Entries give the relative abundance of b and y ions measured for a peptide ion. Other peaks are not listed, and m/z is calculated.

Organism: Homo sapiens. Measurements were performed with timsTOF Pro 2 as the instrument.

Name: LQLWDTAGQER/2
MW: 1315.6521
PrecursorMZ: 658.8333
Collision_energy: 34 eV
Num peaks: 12
242.150 79 b2
355.234 75 b3
489.242 70 y4
541.313 45 b4
560.279 93 y5
656.340 41 b5
661.326 51 y6
757.388 9 b6
776.353 100 y7
828.425 45 b7
962.433 52 y8
1075.517 64 y9

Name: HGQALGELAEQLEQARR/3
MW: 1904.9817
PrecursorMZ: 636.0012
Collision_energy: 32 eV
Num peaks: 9
394.183 75 b4
624.323 100 b12^2
693.331 63 b7
756.910 45 y13^2
788.392 60 b15^2
792.429 66 y14^2
856.458 77 y15^2
884.969 67 y16^2
1006.495 78 b10

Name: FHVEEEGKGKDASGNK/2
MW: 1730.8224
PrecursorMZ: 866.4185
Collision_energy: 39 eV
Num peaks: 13
285.135 100 b2
318.177 69 y3
476.246 39 y5
513.246 72 b4
591.273 63 y6
642.288 50 b5
771.331 44 b6
1090.549 54 y11
1141.564 30 b10
1219.591 61 y12
1256.591 48 b11
1348.634 21 y13
1414.660 5 b13

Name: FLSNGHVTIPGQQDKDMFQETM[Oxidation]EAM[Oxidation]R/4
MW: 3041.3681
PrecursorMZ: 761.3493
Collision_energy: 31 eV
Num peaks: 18
385.662 100 y6^2
393.191 62 y3
485.261 64 b9^2
514.213 80 y8^2
522.234 54 y4
669.269 71 y5
755.383 43 b7
770.317 12 y6
869.431 15 b16^2
899.360 61 y7
934.952 58 b17^2
969.515 90 b9
988.911 43 y16^2
1008.486 46 b18^2
1037.437 43 y17^2
1072.515 66 b19^2
1137.036 66 b20^2
1187.560 14 b21^2

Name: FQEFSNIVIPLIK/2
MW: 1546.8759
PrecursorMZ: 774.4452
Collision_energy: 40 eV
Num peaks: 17
276.134 45 b2
373.281 40 y3
405.177 53 b3
470.334 100 y4
552.245 10 b4
583.418 36 y5
639.277 23 b5
682.486 40 y6
753.320 33 b6
795.570 33 y7
866.404 40 b7
909.613 16 y8
965.473 28 b8
996.645 32 y9
1078.557 40 b9
1143.714 27 y10
1272.756 30 y11

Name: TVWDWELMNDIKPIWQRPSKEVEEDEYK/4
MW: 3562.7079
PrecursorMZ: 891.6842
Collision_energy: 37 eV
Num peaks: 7
310.176 61 y2
439.219 85 y3
502.230 68 b4
930.436 95 b7
1017.002 72 y16^2
1028.504 100 b16^2
1106.554 56 b17^2

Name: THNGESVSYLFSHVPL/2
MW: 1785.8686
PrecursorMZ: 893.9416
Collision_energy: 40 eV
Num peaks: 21
229.155 100 y2
239.114 78 b2
353.157 60 b3
410.178 67 b4
465.282 66 y4
539.221 50 b5
552.314 64 y5
626.253 39 b6
699.382 68 y6
725.321 54 b7
812.466 40 y7
975.417 56 b9
975.530 63 y8
1088.501 29 b10
1161.630 43 y10
1235.569 37 b11
1248.662 40 y11
1322.601 45 b12
1459.660 5 b13
1548.769 40 y14
1558.729 60 b14

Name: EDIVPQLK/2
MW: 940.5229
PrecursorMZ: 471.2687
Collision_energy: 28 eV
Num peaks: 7
245.077 19 b2
388.255 20 y3
457.229 31 b4
485.308 100 y4
584.377 40 y5
697.461 24 y6
812.488 15 y7

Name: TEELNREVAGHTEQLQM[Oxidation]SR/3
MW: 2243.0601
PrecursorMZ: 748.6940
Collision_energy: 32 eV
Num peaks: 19
231.098 49 b2
262.151 100 y2
537.245 39 y4
573.272 60 y9^2
618.802 48 b11^2
637.301 73 y11^2
669.326 98 b12^2
733.847 39 b13^2
743.368 19 b6
778.388 26 y6
797.876 40 b14^2
872.411 29 b7
907.430 13 y7
971.479 17 b8
1008.478 61 y8
1042.516 44 b9
1072.013 28 y18^2
1099.538 34 b10
1236.597 23 b11

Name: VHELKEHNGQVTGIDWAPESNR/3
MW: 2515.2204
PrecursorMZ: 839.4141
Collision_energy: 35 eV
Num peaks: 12
602.289 26 y5
636.328 82 b11^2
673.326 81 y6
686.852 75 b12^2
715.363 57 b13^2
736.399 51 b6
771.905 100 b14^2
829.418 79 b15^2
859.406 53 y7
922.458 45 b16^2
974.433 67 y8
1144.538 42 y10

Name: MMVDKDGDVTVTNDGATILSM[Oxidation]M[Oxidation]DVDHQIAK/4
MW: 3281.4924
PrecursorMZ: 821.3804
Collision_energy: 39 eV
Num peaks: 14
331.234 45 y3
459.293 45 y4
496.215 100 b9^2
546.739 40 b10^2
646.797 92 b12^2
766.876 66 y13^2
875.885 72 b17^2
881.429 80 y16^2
892.354 47 b8
991.422 42 b9
995.964 67 y18^2
1046.488 34 y19^2
1092.470 23 b10
1191.538 36 b11

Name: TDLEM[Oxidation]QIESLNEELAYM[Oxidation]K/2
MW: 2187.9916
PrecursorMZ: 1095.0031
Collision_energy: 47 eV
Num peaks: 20
294.148 54 y2
457.212 45 y3
459.209 53 b4
528.249 98 y4
606.244 25 b5
641.333 30 y5
734.303 31 b6
770.375 100 y6
847.387 93 b7
899.418 47 y7
976.429 44 b8
1013.461 37 y8
1063.461 28 b9
1126.545 21 y9
1176.545 41 b10
1213.577 48 y10
1290.588 26 b11
1342.620 38 y11
1455.704 26 y12
1583.762 39 y13

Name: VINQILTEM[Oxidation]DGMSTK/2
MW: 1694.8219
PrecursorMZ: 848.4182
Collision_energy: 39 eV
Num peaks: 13
335.193 44 y3
455.261 32 b4
568.345 42 b5
638.281 84 y6
785.317 70 y7
911.520 4 b8
914.359 100 y8
1015.407 35 y9
1128.491 59 y10
1241.575 31 y11
1361.644 26 b12
1369.634 25 y12
1483.677 16 y13

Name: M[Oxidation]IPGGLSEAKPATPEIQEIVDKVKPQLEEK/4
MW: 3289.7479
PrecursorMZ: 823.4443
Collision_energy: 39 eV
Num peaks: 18
261.127 60 b2
415.201 89 b4
472.222 57 b5
518.282 35 y4
549.830 100 y9^2
585.307 47 b6
713.419 44 y12^2
743.393 25 y6
801.381 18 b8
804.919 56 b16^2
841.970 84 y14^2
871.488 39 y7
970.557 44 y8
1011.560 61 y17^2
1097.602 43 y19^2
1098.652 24 y9
1146.128 69 y20^2
1210.176 61 y21^2